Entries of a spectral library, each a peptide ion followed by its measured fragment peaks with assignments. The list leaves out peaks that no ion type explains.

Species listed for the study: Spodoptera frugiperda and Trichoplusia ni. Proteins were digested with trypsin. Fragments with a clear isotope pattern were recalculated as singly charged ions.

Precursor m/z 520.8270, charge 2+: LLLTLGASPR
158.093 9 y1-NH3
159.077 4 internal-AS
175.119 48 y1
187.144 15 internal-LT-CO
197.129 13 internal-LT-H2O
199.181 100 a2
215.139 19 internal-LT
227.175 72 b2
255.145 29 y2-NH3
272.172 10 y2
310.212 18 internal-LLT-H2O
328.223 9 internal-LLT
340.259 5 b3
342.178 6 y3-NH3
359.202 8 y3
423.297 8 b4-H2O
430.242 11 y4
441.307 4 b4
487.263 89 y5
600.347 58 y6
701.394 82 y7
796.467 15 y8-H2O
814.478 85 y8
927.561 9 y9
Certainty: 0.99

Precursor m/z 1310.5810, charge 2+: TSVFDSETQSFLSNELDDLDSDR
120.081 30 Imm-F
158.093 6 y1-NH3
171.077 14 b2-H2O
175.119 57 y1
187.108 9 internal-SV
189.087 17 b2
203.066 7 internal-DS
217.082 24 internal-SE
219.149 6 internal-VF-CO
230.113 10 internal-TQ
247.144 5 internal-VF
263.102 11 internal-FD
270.145 69 b3-H2O
288.155 22 b3
290.146 10 y2
300.119 10 internal-SET-H2O
316.148 19 internal-LDS
318.131 5 internal-SET
332.126 10 internal-FDS-H2O
350.135 10 internal-FDS
362.171 15 internal-VFD
377.177 80 y3
449.202 6 internal-SVFD
492.205 34 y4
550.249 11 b5
605.290 63 y5
703.293 7 y6-NH3
720.316 63 y6
748.317 8 b7-H2O
766.320 5 b7
835.340 43 y7
948.426 38 y8
1077.468 14 y9
1191.511 28 y10
1278.545 100 y11
1391.628 64 y12
1538.695 20 y13
1625.727 60 y14
1736.772 17 y15-NH3
1854.827 11 y16
Certainty: 0.99

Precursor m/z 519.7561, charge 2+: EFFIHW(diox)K
110.071 26 Imm-H
120.081 100 Imm-F
129.102 13 y1-H2O
130.086 10 y1-NH3
147.112 12 y1
249.123 32 a2
251.150 7 internal-IH
259.108 4 b2-H2O
277.118 10 b2
328.139 4 internal-HW(diox)-CO
348.154 18 y2-NH3
356.134 18 internal-HW(diox)
365.181 17 y2
398.218 7 internal-FIH
406.174 2 b3-H2O
469.218 3 internal-IHW(diox)
484.225 4 y3-H2O
502.239 38 y3
615.325 14 y4
762.390 13 y5
Certainty: 0.90

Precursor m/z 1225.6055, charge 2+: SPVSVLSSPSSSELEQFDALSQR
120.081 15 Imm-F
157.097 14 a2
169.133 18 internal-PV-CO
175.119 23 y1
185.092 22 b2
187.108 9 internal-VS
197.128 18 internal-PV
201.124 12 internal-LS
215.139 12 internal-EL-CO
243.134 9 internal-EL
266.150 30 b3-H2O
284.160 38 b3
303.177 6 y2
353.182 59 b4-H2O
371.193 29 b4
383.229 8 internal-PVSV
390.210 20 y3
442.266 16 a5
452.250 63 b5-H2O
470.261 22 b5
503.296 9 y4
555.350 7 a6
565.337 15 b6-H2O
574.331 50 y5
583.344 16 b6
652.369 8 b7-H2O
689.359 12 y6
836.422 11 y7
964.484 19 y8
1093.527 12 y9
1206.611 12 y10
1422.681 9 y12
1509.712 10 y13
1675.791 11 y15-H2O
1693.801 100 y15
1780.837 35 y16
1849.850 6 y17-H2O
1867.868 50 y17
1980.963 15 y18
Certainty: 0.99